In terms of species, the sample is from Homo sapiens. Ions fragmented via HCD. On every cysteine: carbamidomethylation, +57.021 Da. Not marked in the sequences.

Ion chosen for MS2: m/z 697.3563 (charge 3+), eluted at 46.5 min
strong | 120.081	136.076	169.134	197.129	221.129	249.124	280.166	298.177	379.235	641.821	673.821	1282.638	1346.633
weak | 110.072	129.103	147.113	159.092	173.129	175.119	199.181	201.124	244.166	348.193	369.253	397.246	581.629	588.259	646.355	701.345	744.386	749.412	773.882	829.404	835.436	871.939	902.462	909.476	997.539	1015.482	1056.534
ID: TFVPVTVPAYWQIHM[+15.9949]ER
Assignment confidence: confident, 99%
PTMs: oxidation on M15 | Calculated mass: 2089.0455 Da | Mass error: +0.7 ppm | Neutral mass: 2089.047 Da
Peaks accounted for:
imm(H)	110.072
imm(F)	120.081
imm(Y)	136.076
imm(W)	159.092
internal-VP-CO	169.134
internal-VT-CO	173.129
y1	175.119
internal-VP	197.129
internal-VT	201.124
a2	221.129
b2	249.124
internal-PVT-H2O	280.166
internal-PVT	298.177
b3	348.193
internal-VPVT	397.246
y14+++	581.629
y4	588.259
y10-CH4SO++	641.821
y10++	673.821
y5	701.345
y12++	773.882
y6	829.404
y14++	871.939
y7	1015.482
y10-CH4SO	1282.638
y10	1346.633